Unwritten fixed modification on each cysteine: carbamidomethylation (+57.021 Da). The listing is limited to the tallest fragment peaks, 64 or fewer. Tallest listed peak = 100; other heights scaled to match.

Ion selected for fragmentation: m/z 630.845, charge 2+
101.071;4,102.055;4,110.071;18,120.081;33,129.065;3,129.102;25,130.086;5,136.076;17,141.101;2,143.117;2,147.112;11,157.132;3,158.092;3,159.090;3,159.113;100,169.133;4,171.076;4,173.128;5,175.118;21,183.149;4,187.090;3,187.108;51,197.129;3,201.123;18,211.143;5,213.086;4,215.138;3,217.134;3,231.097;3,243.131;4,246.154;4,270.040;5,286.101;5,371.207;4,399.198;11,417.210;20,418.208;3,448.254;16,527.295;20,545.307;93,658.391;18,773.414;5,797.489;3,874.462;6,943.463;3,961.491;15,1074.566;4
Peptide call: SVLSTDLPPGFK, probability 99%
PTMs: none; Calculated monoisotopic mass: 1259.6762 Da; Explained intensity: 70%; Bond coverage: 8 of 11; From protein: BON domain-containing protein (SAMN04488557_1034, A0A1I7N1N3); Precursor neutral mass: 1259.675 Da
Explained peaks:
147.11	y1
448.25	y4
545.31	y5
658.39	y6
773.41	y7
874.46	y8
961.49	y9
1074.57	y10
187.11	b2
129.10	y1-H2O
130.09	y1-NH3
159.11	a2
173.13	internal-LS-CO
183.15	internal-LP-CO
201.12	internal-LS
211.14	internal-LP
399.20	internal-PPGF
120.08	F immonium

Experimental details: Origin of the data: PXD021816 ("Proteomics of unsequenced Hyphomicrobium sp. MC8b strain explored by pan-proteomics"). The sample was prepared from Hyphomicrobium sp. MC8b. Conditions of this sample: strain: MC8b; material: cells; medium: mineral minimal medium; time: exponential phase; genome: PRJEB40967. The peptides come from proteins digested with trypsin. Mass spectrometer: Q Exactive HF.